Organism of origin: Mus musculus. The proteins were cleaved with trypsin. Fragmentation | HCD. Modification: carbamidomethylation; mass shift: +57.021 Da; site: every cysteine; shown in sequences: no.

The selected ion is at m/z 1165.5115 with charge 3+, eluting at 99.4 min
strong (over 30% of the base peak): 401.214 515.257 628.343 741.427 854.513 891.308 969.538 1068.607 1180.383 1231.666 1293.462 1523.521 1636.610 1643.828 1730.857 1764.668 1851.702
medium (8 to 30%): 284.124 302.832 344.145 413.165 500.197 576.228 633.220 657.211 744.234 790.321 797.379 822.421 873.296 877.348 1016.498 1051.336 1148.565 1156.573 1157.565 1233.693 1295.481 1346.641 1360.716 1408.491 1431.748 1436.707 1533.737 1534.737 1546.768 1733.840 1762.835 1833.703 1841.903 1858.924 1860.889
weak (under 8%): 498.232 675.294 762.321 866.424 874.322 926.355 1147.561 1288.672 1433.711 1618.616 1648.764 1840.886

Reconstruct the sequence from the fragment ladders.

Since the precursor at m/z 1165.5115 has charge 3+, its neutral mass is 3493.513 Da.

y series, read from the C-terminus, beginning at water plus a proton (19.018):
y? 401.214: +382.196 = unidentified residues
y? 515.257: +114.043 = N
y? 628.343: +113.086 = L/I
y? 741.427: +113.084 = L/I
y? 854.513: +113.086 = L/I
y? 969.538: +115.025 = D
y? 1068.607: +99.069 = V
y? 1231.666: +163.059 = Y
y? 1360.716: +129.050 = E
y? 1431.748: +71.032 = A
y? 1546.768: +115.020 = D
y? 1643.828: +97.060 = P
y? 1730.857: +87.029 = S
y? 1858.924: +128.067 = Q
Last y ion to MH+: 1635.60 = unidentified residues

The b series is read from the N-terminus and starts from a proton (1.007):
b? 657.211: +656.204 = unidentified residues
b? 744.234: +87.023 = S
b? 891.308: +147.074 = F
b? 1051.336: +160.028 = C(+57.02)
b? 1180.383: +129.047 = E
b? 1293.462: +113.079 = L/I
b? 1408.491: +115.029 = D
b? 1523.521: +115.030 = D
b? 1636.610: +113.089 = L/I
b? 1764.668: +128.058 = Q
b? 1851.702: +87.034 = S

Sequence with mass gaps: {656.204}SFCELDDLQSPDAEYVDLLLN{382.196}. I and L are not distinguished.

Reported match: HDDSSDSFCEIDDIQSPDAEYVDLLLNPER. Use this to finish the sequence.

HDDSSD accounts for the 656.204 gap (calc. 656.204).
PER accounts for the 382.196 gap (calc. 382.196).
Total: 3493.510 Da calculated, 3493.513 Da from the precursor.

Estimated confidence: 99%
Assigned peaks: 284.12: internal PDA, 344.15: internal IDD, 401.21: y3, 413.17: internal PDAE, 498.23: y4-NH3, 515.26: y4, 576.23: internal PDAEY, 628.34: y5, 657.21: b6, 675.29: internal PDAEYV, 741.43: y6, 744.23: b7, 822.42: y14²⁺, 854.51: y7, 873.30: b8-H2O, 874.32: b15-NH3²⁺, 891.31: b8, 926.36: b16²⁺, 969.54: y8, 1051.34: b9, 1068.61: y9, 1180.38: b10, 1231.67: y10, 1293.46: b11, 1360.72: y11, 1408.49: b12, 1431.75: y12, 1523.52: b13, 1546.77: y13, 1618.62: b14-H2O, 1636.61: b14, 1643.83: y14, 1730.86: y15, 1764.67: b15, 1833.70: b16-H2O, 1840.89: y16-H2O, 1841.90: y16-NH3, 1851.70: b16, 1858.92: y16